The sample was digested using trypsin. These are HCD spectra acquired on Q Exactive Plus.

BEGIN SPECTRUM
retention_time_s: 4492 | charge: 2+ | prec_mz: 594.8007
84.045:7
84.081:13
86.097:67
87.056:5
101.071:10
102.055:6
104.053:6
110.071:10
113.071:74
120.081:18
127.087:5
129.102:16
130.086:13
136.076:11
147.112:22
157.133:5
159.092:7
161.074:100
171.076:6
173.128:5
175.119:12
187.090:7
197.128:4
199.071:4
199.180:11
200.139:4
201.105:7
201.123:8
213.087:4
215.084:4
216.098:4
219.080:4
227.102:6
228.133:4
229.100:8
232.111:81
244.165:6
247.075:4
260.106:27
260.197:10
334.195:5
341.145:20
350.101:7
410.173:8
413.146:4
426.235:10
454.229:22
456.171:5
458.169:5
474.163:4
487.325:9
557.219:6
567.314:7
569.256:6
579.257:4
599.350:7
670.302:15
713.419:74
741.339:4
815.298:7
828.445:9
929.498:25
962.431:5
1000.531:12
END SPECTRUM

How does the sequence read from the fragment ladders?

The 2+ precursor ion, m/z 594.8007, has neutral mass 1187.587 Da.

y-ion ladder, read starting at the C-terminus, from H2O plus a proton (19.018):
y1 147.112: +128.094 = K
y2 260.197: +113.085 = L/I
y4 487.325: +227.128 = a gap (could be A + R, or L/I + N, or Q + V, in either order)
y6 713.419: +226.094 = a gap (could be E + P, in either order)
y7 828.445: +115.026 = D
y8 929.498: +101.053 = T
y9 1000.531: +71.033 = A
Subtracting the last y ion from MH+: 188.06 = M with the terminal +57.02

These steps get as far as [Carbamidomethyl]-MATD[226.094 Da][227.128 Da]LK, leaving the gaps open. Leu and Ile weigh the same, so both are written L.

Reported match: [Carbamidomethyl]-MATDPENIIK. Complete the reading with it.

Gap 226.094 -> PE (226.095)
Gap 227.128 -> NI (227.127)
The whole peptide comes to 1187.586 Da, against 1187.587 measured.

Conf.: good, 85%
Fragment annotation: 147.112 y1, 260.197 y2, 487.325 y4, 713.419 y6, 828.445 y7, 929.498 y8, 1000.531 y9, 260.106 b2, 129.102 y1-H2O, 130.086 y1-NH3, 458.169 b4-H2O, 161.074 a1, 232.111 a2, 200.139 internal NI-CO, 213.087 internal DP, 227.102 internal PE, 228.133 internal NI, 341.145 internal PEN, 454.229 internal PENI, 456.171 internal DPEN, 567.314 internal PENII, 84.045 Imm-E-H2O, 84.081 Imm-K-NH3, 86.097 Imm-L/I, 87.056 Imm-N, 102.055 Imm-E, 104.053 Imm-M